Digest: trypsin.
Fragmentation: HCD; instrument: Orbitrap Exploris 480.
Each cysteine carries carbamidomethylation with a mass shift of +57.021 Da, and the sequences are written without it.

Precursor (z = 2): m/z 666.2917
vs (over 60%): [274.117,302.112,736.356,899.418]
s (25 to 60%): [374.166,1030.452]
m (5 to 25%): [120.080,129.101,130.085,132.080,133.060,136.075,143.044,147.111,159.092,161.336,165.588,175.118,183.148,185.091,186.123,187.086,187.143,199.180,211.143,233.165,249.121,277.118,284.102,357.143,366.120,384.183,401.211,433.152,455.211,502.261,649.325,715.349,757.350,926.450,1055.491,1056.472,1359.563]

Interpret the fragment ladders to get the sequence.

The precursor ion (m/z 666.2917, charge 2+) has a neutral mass of 1330.569 Da.

Series: y; read from: C-terminus; start: water plus a proton (19.018):
y1 175.118: +156.100 = R
y3 401.211: +226.093 = tentatively E + P, order unknown
y4 502.261: +101.050 = T
y5 649.325: +147.064 = F
y6 736.356: +87.031 = S
y7 899.418: +163.062 = Y
y8 1030.452: +131.034 = M
MH+ exceeds the last y ion by 301.12, corresponding to tentatively D + W, order unknown

b ions: N-terminus first, starting mass one proton (1.007):
b2 302.112: +301.105 = tentatively D + W, order unknown
b3 433.152: +131.040 = M

What the steps support is <gap 301.105>MYSFT<gap 226.093>R; they leave the rest open.

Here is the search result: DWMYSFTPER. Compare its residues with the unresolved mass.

DW accounts for the 301.105 gap (calc. 301.106).
PE accounts for the 226.093 gap (calc. 226.095).
Whole peptide: calculated 1330.565 Da, measured 1330.569.

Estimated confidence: 99%
Peak identities: 120.080 imm(F) | 136.075 imm(Y) | 159.092 imm(W) | 175.118 y(1) | 249.121 internal FT | 274.117 a(2) | 284.102 b(2)-H2O | 302.112 b(2) | 384.183 y(3)-NH3 | 401.211 y(3) | 433.152 b(3) | 502.261 y(4) | 649.325 y(5) | 736.356 y(6) | 899.418 y(7) | 1030.452 y(8)